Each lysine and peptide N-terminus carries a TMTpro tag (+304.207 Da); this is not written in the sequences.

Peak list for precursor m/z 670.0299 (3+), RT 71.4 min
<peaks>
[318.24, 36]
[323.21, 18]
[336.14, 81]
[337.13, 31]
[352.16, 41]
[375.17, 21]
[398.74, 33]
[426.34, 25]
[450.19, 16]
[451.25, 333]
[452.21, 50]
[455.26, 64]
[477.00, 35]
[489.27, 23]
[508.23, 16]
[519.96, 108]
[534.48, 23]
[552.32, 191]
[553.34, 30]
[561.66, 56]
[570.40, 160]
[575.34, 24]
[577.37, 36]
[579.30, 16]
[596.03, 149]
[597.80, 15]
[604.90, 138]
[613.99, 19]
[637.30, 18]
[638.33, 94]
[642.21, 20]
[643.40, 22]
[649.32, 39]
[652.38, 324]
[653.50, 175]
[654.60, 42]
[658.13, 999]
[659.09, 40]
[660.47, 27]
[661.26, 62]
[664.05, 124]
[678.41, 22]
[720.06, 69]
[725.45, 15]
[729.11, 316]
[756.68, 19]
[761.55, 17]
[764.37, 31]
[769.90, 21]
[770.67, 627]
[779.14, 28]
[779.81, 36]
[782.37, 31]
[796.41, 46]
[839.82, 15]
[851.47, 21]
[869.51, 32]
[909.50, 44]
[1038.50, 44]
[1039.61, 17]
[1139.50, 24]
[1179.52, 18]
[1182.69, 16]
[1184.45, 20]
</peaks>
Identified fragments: 451.25 -> y1; 552.32 -> y2; 782.37 -> y4; 869.51 -> y5; 796.41 -> b4; 909.50 -> b5; 1038.50 -> b6; 519.96 -> b6++; 1139.50 -> b7; 570.40 -> b7++; 678.41 -> b9++; 729.11 -> b10++; 764.37 -> y4-H2O; 851.47 -> y5-H2O; 604.90 -> b8-H2O++; 770.67 -> b11-H2O++; 664.05 -> precursor-H2O+++; 452.21 -> y1 M+1; 553.34 -> y2 M+1; 1039.61 -> b6 M+1
Suggested sequence: EYQALETSETTK, 0.99
Calculated mass: 2007.0657 Da
Explained intensity: 45%
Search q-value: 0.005
Protein match: Asnsd1 upstream reading frame (Asdurf, A0A494BB10)
Location: 82-93

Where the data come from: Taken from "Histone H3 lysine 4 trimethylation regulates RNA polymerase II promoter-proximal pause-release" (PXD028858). Sample from Mus musculus. Experimental condition: strain: E14 embryonic stem cells, DPY30-mAID; material: cells; extract: immunoprecipitate; mixed conditions: vehicle (DMSO) 0 h and auxin 8 h; anti-RNA polymerase II and IgG control pull-downs. Digestion enzyme: trypsin. Instrument and fragmentation method: Orbitrap Fusion Lumos, CID. Fragments were measured at unit resolution, so match them within 0.5 m/z.